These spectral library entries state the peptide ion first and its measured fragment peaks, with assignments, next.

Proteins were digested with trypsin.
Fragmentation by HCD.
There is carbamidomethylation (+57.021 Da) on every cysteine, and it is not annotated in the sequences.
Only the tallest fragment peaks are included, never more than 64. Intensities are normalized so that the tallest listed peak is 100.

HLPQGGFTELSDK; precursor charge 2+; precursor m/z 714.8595
140.937 : 1
147.112 : 2 y1
158.092 : 1
166.061 : 2
175.119 : 2
178.134 : 11
198.121 : 1 internal PQ-CO
206.128 : 3
217.082 : 1
223.155 : 84 a2
226.118 : 4 internal PQ
234.122 : 2
251.150 : 100 b2
262.138 : 2 y2
263.102 : 2
270.736 : 2
272.170 : 2
349.173 : 4 y3
410.711 : 2 b8-H2O²⁺
486.302 : 2
570.265 : 3
589.791 : 10 y11²⁺
590.286 : 12
646.980 : 2
652.343 : 8
674.050 : 2
692.344 : 4 y6
696.326 : 3
700.304 : 4
717.322 : 7
733.367 : 9
830.405 : 4
896.422 : 3 y8
917.432 : 3
953.455 : 15 y9
1010.463 : 4
1032.467 : 9
1050.464 : 3
1160.554 : 8 y11-H2O
1178.566 : 91 y11
Confidence: secure, 99%

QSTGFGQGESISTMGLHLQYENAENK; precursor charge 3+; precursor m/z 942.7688
147.112 : 23 y1
171.076 : 26
188.103 : 20 a2
198.087 : 24 b2-H2O
216.098 : 37 b2
226.118 : 20
261.155 : 84 y2
282.109 : 24
299.135 : 19 b3-H2O
339.129 : 48
356.157 : 25 b4-H2O
357.140 : 86 b4-NH3
390.198 : 20 y3
476.214 : 44
504.211 : 38 b5-NH3
561.235 : 24 b6-NH3
575.279 : 35 y5
621.271 : 32
623.296 : 30 y10²⁺
657.292 : 49
689.303 : 21
704.320 : 31 y6
734.354 : 20
821.386 : 63
843.331 : 95
867.380 : 51 y7
867.909 : 42 y15²⁺
868.402 : 66
924.447 : 21 y16²⁺
925.437 : 26
927.380 : 38
931.431 : 26
934.473 : 22
936.762 : 45 precursor-H2O³⁺
967.966 : 41 y17²⁺
968.468 : 70 y17²⁺ M+1
978.420 : 26 y8-NH3
991.404 : 35
995.446 : 56 y8
1013.500 : 28
1040.944 : 20
1049.503 : 49
1052.495 : 27 y19-NH3²⁺
1061.000 : 79 y19²⁺
1108.529 : 56 y9
1116.520 : 26 y20-NH3²⁺
1120.536 : 39
1145.021 : 32 y21-NH3²⁺
1153.535 : 54 y21²⁺
1154.035 : 100 y21²⁺ M+1
1227.061 : 19 y22²⁺
1228.565 : 25 y10-NH3
1233.612 : 19
1245.582 : 64 y10
1255.588 : 25 y23²⁺
1256.578 : 38
1270.030 : 24
1346.654 : 21
1348.628 : 27
1415.687 : 49 y12
1546.721 : 28 y13
1563.695 : 28 b16-H2O
1564.721 : 21
1734.802 : 42 y15
Confidence: secure, 99%

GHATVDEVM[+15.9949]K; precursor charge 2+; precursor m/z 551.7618
141.102 : 32
147.113 : 27 y1
150.066 : 5
167.093 : 29 a2
178.061 : 28
178.074 : 3
186.124 : 3
191.117 : 16
195.087 : 100 b2
201.124 : 4
219.087 : 14
230.150 : 18 y2-CH4SO
232.111 : 4
247.083 : 4
248.115 : 6 b3-H2O
248.160 : 30
266.124 : 25 b3
272.170 : 3
280.129 : 4
288.134 : 4
294.148 : 19 y2
298.139 : 6
313.156 : 16
315.165 : 4
359.203 : 14
361.243 : 12
379.144 : 8
442.705 : 7
443.216 : 5
458.266 : 6
488.246 : 24
492.254 : 3
502.246 : 16
514.266 : 4
514.784 : 6
515.275 : 5
516.236 : 8
519.762 : 5 precursor-CH4SO²⁺
522.257 : 5 y4
534.240 : 6
539.251 : 4
573.296 : 5
581.268 : 8 b6
625.305 : 45
627.334 : 4
637.280 : 5 y5
672.354 : 6 y6-CH4SO
675.276 : 6
710.315 : 14 b7
711.307 : 5
724.375 : 21
742.372 : 38
771.415 : 5
773.400 : 17 y7-CH4SO
774.414 : 5
788.445 : 12
837.399 : 6 y7
838.404 : 6 y7 M+1
844.446 : 34
855.456 : 7
884.401 : 18
908.434 : 5 y8
909.446 : 13
917.503 : 7
Confidence: probable, 85%

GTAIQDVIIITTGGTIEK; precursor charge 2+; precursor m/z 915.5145
141.066 : 11 b2-H2O
147.112 : 9 y1
157.133 : 12 internal AI-CO
185.129 : 8 internal AI
197.128 : 8 internal IT-H2O
203.085 : 10
211.144 : 10
212.103 : 76 b3-H2O
215.139 : 9 internal IT
230.114 : 34 b3
242.150 : 11 internal IQ
244.093 : 21 internal QD
258.145 : 10 y2-H2O
276.157 : 8 y2
296.197 : 13
297.194 : 9
315.202 : 30
343.165 : 19
343.193 : 18
357.176 : 18 internal IQD
359.175 : 9
371.175 : 8
389.240 : 9 y3
426.198 : 9
441.269 : 10 internal DVII
456.245 : 21 internal IQDV
471.255 : 8 b5
490.288 : 10 y4
501.279 : 16
513.265 : 14
539.279 : 8
547.306 : 17 y5
557.292 : 9
568.276 : 15 b6-H2O
586.285 : 10 b6
604.331 : 35 y6
667.342 : 22 b7-H2O
685.352 : 22 b7
705.378 : 33 y7
729.367 : 9
739.426 : 10
780.429 : 13 b8-H2O
786.391 : 34
798.440 : 16 b8
806.426 : 89 y8
901.416 : 9
919.509 : 88 y9
1032.595 : 100 y10
1059.493 : 9
1111.579 : 22
1113.544 : 9
1145.681 : 96 y11
1146.700 : 65
1147.684 : 9
1224.662 : 13
1244.751 : 28 y12
1245.808 : 14
1359.775 : 51 y13
1470.825 : 17
1471.788 : 11
1487.826 : 34 y14
1488.833 : 35 y14 M+1
1632.943 : 25
1633.919 : 21
Confidence: secure, 99%

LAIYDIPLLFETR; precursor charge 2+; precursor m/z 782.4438
157.134 : 8 a2
175.119 : 3 y1
183.149 : 1 internal IP-CO
185.129 : 21 b2
201.123 : 1 internal DI-CO
211.144 : 3 internal IP
227.175 : 1 internal LL
229.118 : 2 internal DI
249.160 : 5
253.191 : 5
276.167 : 8 y2
277.151 : 3
279.097 : 4 internal YD
298.212 : 12 b3
300.155 : 2
324.227 : 3 internal IPL
342.201 : 2
348.193 : 2 internal AIY
364.186 : 1
366.275 : 1
367.234 : 1
392.181 : 20 internal IYD
405.209 : 2 y3
413.239 : 6
433.281 : 2
435.223 : 1
438.253 : 2 y7²⁺
445.210 : 2
463.219 : 9 internal AIYD
477.272 : 2
505.266 : 2 internal IYDI
526.322 : 1
530.298 : 2
531.286 : 2
548.308 : 3 a5
552.277 : 6 y4
558.293 : 2 b5-H2O
576.303 : 10 b5
600.338 : 1 internal PLLFE
644.366 : 1
665.362 : 4 y5
689.392 : 1 b6
778.447 : 3 y6
858.477 : 4 y7-NH3
875.498 : 100 y7
988.581 : 23 y8
1103.610 : 27 y9
1266.672 : 33 y10
1379.758 : 6 y11
1450.808 : 2 y12
1451.793 : 1
Confidence: secure, 99%

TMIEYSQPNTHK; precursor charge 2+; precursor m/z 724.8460
147.112 : 4 y1
157.097 : 40
205.100 : 72 a2
217.137 : 8
233.095 : 94 b2
234.262 : 4
243.135 : 22 internal IE
260.539 : 5
266.162 : 7 y2-H2O
276.172 : 5
284.172 : 8 y2
346.181 : 22 b3
350.152 : 7
385.219 : 6 y3
406.201 : 7 y7²⁺
424.932 : 6
450.216 : 6
464.207 : 7
475.221 : 10 b4
522.995 : 8
577.216 : 6
578.303 : 9 y5-H2O
596.315 : 100 y5
611.396 : 15
661.324 : 7
706.359 : 8 y6-H2O
707.353 : 9 y6-NH3
708.356 : 10
811.415 : 45 y7
851.510 : 11
974.473 : 53 y8
1085.502 : 8 y9-H2O
1086.514 : 12
1103.508 : 59 y9
1216.598 : 35 y10
1459.938 : 7
Confidence: secure, 99%